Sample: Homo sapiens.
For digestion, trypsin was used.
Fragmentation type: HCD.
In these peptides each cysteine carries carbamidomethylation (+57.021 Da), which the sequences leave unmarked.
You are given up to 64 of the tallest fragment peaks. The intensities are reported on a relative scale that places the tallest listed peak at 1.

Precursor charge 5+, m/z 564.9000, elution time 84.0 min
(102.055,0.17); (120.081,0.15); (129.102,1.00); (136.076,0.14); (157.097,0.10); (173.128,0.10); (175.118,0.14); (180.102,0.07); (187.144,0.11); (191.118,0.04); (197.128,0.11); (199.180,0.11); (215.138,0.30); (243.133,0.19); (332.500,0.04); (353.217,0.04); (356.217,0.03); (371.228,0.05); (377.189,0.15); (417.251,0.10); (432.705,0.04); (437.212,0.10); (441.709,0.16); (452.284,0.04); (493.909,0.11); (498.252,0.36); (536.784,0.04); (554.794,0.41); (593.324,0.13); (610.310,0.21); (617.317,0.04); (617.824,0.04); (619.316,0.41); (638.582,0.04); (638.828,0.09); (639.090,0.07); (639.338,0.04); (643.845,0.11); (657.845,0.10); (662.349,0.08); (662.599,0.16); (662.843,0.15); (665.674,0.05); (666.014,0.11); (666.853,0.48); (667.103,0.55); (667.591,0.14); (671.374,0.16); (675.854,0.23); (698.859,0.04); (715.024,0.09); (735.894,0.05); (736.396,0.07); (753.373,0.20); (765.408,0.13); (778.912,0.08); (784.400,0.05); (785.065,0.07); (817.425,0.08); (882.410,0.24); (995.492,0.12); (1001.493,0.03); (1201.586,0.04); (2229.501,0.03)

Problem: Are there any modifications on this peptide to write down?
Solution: No, none to report.

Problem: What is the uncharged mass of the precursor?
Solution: 2819.464 Da, i.e. (m/z − 1.00728) × 5.

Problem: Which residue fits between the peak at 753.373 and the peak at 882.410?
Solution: The observed gap, 129.037, agrees with the residue mass of glutamate (E), 129.043.

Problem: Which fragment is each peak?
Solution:
129.102	a2
666.853	y11-H2O++
619.316	y10++
554.794	y9++
498.252	y8++
215.138	internal IT
882.410	y7
675.854	y11++
610.310	y10-H2O++
753.373	y6
243.133	internal EL
102.055	imm E
671.374	b13++
441.709	y7++
120.081	imm F
377.189	y6++
175.118	y1
995.492	y8
197.128	internal IT-H2O
187.144	internal IT-CO
437.212	y3
157.097	b2
817.425	y21+++
736.396	b14++ iso1
371.228	b4
784.400	y20+++
735.894	b14++
353.217	b4-H2O
432.705	y7-H2O++
452.284	b5-H2O
332.500	y8+++
356.217	internal LEI

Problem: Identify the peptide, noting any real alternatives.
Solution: GVITVKDGKTLNDELEIIEGMKFDR [99%]

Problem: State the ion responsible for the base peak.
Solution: The signal at m/z 129.102 corresponds to a2, namely the first 2 residues (GV), charge 1+, minus CO.

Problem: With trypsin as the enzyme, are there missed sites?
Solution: 3, C-terminal to K6, K9 and K22.